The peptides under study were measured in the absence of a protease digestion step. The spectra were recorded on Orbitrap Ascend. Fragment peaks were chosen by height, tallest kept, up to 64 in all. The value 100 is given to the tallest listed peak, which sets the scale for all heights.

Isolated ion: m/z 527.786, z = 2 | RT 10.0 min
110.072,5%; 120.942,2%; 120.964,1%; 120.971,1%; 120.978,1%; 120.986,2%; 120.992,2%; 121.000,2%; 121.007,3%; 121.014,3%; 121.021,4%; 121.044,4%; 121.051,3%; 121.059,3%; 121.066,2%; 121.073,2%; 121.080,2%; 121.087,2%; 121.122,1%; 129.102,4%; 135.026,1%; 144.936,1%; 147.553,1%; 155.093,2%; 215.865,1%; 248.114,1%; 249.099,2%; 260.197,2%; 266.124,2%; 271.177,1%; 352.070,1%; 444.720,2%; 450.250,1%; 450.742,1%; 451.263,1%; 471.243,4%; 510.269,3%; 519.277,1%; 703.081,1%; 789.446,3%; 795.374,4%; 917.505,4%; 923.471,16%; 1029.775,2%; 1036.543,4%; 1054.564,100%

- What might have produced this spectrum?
  HQAKAGSDKL, confident, 99%

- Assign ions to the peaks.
  1054.564 is prec, 923.471 is b_9, 110.072 is H immonium, 917.505 is y_9, 795.374 is b_8, 789.446 is y_8, 266.124 is b_2, 249.099 is b_2-NH3, 260.197 is y_2, 450.250 is y_9-H2O^2, 519.277 is y_5, 450.742 is y_9-NH3^2, 248.114 is b_2-H2O

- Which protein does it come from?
  Ubiquitin carboxyl-terminal hydrolase 3 (USP3, Q9Y6I4), residues 511 to 520.

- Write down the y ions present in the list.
  y2, y5, y8 and y9.

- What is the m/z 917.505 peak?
  The m/z 917.505 peak is y_9, meaning the last 9 residues (QAKAGSDKL), charge 1+.

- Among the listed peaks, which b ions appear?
  b2, b8 and b9.